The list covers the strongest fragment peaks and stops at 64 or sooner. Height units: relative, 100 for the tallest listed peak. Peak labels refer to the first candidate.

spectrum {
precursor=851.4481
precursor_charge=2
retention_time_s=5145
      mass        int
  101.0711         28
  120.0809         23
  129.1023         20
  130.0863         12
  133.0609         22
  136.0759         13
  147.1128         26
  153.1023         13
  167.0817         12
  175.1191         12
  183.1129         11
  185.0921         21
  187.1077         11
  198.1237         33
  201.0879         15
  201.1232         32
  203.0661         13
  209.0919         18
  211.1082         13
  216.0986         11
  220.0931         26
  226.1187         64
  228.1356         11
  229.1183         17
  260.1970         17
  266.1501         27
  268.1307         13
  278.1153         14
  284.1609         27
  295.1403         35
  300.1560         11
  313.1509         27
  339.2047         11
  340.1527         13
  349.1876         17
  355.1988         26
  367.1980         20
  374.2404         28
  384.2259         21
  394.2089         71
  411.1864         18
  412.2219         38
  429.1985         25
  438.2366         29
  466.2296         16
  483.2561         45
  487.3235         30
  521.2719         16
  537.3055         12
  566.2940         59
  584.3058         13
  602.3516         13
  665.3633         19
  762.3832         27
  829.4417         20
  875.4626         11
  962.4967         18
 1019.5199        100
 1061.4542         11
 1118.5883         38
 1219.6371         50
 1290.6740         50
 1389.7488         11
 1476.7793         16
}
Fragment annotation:
147.11	y1
260.20	y2
374.24	y3
487.32	y4
602.35	y5
762.38	y6
875.46	y7
962.50	y8
1019.52	y9
1118.59	y10
1219.64	y11
1290.67	y12
1389.75	y13
1476.78	y14
226.12	b2
313.15	b3
412.22	b4
483.26	b5
584.31	b6
129.10	y1-H2O
130.09	y1-NH3
295.14	b3-H2O
394.21	b4-H2O
566.29	b6-H2O
665.36	b7-H2O
101.07	a1
198.12	a2
384.23	a4
167.08	internal-PS-H2O
183.11	internal-TV-H2O
185.09	internal-PS
187.11	internal-SV
201.12	internal-TV
228.14	internal-LN
229.12	internal-DL
266.15	internal-PSV-H2O
284.16	internal-PSV
355.20	internal-PSVA
Top hit: (cam)-APSVATVGSIC(cam)DLNLK
Estimated confidence: toss-up, 60%
Runners-up: other (toss-up, 40%)
Observed mass: 1700.882 Da

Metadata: The study covers Homo sapiens and Mus musculus. Experimental condition: material: pancreatic islets. Digestion was done with trypsin. MS2 spectra: HCD, acquired on Q Exactive.